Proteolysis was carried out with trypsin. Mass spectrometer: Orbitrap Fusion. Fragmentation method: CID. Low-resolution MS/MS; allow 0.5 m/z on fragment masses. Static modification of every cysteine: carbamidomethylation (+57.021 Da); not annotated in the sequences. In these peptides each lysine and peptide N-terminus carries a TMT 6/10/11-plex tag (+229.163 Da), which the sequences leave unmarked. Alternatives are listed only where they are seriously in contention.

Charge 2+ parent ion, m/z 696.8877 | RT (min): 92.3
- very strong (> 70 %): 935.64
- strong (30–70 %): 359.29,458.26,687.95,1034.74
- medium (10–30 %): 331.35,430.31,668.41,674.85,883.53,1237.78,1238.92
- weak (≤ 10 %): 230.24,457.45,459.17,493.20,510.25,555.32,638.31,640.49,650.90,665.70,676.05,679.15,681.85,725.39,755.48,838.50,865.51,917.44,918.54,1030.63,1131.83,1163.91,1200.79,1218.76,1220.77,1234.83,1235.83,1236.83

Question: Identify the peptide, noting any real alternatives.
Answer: EVPLSQFTSR
Confidence: confident, 99%

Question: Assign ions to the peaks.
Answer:
| m/z | ion |
|---|---|
| 331.35 | a1 |
| 359.29 | b1 |
| 430.31 | a2 |
| 458.26 | b2 |
| 459.17 | b2 iso1 |
| 493.20 | y4-NH3 |
| 510.25 | y4 |
| 555.32 | b3 |
| 638.31 | y5 |
| 640.49 | a4 |
| 668.41 | b4 |
| 687.95 | precursor-H2O(2+) |
| 725.39 | y6 |
| 755.48 | b5 |
| 838.50 | y7 |
| 865.51 | b6-H2O |
| 883.53 | b6 |
| 917.44 | y8-H2O |
| 918.54 | y8-NH3 |
| 935.64 | y8 |
| 1030.63 | b7 |
| 1034.74 | y9 |
| 1131.83 | b8 |
| 1200.79 | b9-H2O |
| 1218.76 | b9 |

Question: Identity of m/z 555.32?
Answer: Identity of m/z 555.32: b3 - the first 3 residues (EVP), charge 1+.